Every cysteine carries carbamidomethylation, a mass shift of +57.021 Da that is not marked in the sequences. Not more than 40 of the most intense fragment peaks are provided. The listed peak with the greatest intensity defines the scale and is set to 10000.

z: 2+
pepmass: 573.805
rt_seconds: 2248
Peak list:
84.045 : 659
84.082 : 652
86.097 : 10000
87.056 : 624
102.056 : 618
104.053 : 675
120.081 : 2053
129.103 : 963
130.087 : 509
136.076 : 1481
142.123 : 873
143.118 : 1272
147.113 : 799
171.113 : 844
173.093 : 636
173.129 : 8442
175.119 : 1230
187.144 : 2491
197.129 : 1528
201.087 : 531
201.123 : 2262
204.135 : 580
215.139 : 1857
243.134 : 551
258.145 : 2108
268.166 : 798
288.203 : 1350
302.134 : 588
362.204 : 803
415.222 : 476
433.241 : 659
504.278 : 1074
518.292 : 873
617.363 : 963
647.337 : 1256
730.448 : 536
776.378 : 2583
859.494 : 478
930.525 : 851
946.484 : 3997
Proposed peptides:
* SLGLEETELR	near certain
PTMs: none; Formula: C48H83N13O19; Monoisotopic mass: 1145.5928 Da; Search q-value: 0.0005; Peptide ends: one end was not made by the enzyme
Fragment ions: {"84.045": "E-H2O immonium", "86.097": "L/I immonium", "102.056": "E immonium", "143.118": "internal LG-CO", "171.113": "internal LG", "173.129": "a2", "175.119": "y1", "201.123": "b2", "215.139": "internal LE-CO", "243.134": "internal LE", "258.145": "b3", "288.203": "y2", "518.292": "y4", "647.337": "y5", "776.378": "y6", "946.484": "y8"}

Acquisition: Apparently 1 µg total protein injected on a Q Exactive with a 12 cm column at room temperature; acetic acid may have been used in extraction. Enzyme used for proteolysis: trypsin. Fragmentation technique: HCD.